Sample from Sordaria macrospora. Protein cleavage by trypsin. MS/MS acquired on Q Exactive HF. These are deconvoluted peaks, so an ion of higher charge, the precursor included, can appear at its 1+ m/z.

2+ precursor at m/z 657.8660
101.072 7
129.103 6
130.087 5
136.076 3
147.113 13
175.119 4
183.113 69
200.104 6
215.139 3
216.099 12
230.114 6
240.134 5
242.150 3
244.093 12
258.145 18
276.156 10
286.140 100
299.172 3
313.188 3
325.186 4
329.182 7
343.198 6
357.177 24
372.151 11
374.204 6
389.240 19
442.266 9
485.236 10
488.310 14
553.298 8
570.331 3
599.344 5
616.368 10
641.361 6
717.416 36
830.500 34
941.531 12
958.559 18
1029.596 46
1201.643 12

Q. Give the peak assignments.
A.
m/z 101.072: Imm-Q
m/z 129.103: y1-18
m/z 130.087: y1-17
m/z 147.113: y1
m/z 200.104: int AQ
m/z 215.139: int LT
m/z 216.099: int D[Carbamidomethyl]A-28
m/z 230.114: int TQ
m/z 242.150: int QL
m/z 244.093: int D[Carbamidomethyl]A
m/z 258.145: a2
m/z 276.156: y2
m/z 286.140: b2
m/z 313.188: int AQL
m/z 325.186: int QLT-18
m/z 329.182: a3
m/z 343.198: int QLT
m/z 357.177: b3
m/z 372.151: int D[Carbamidomethyl]AQ
m/z 389.240: y3
m/z 442.266: int LTQV
m/z 485.236: b4
m/z 488.310: y4
m/z 599.344: y5-17
m/z 616.368: y5
m/z 717.416: y6
m/z 830.500: y7
m/z 941.531: y8-17
m/z 958.559: y8
m/z 1029.596: y9
m/z 1201.643: y10

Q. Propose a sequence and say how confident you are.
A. LD[Carbamidomethyl]AQLTQVLEK (confidence 0.85)

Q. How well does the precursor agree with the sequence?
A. Theory gives m/z 657.8668; the error is then -1.2 ppm.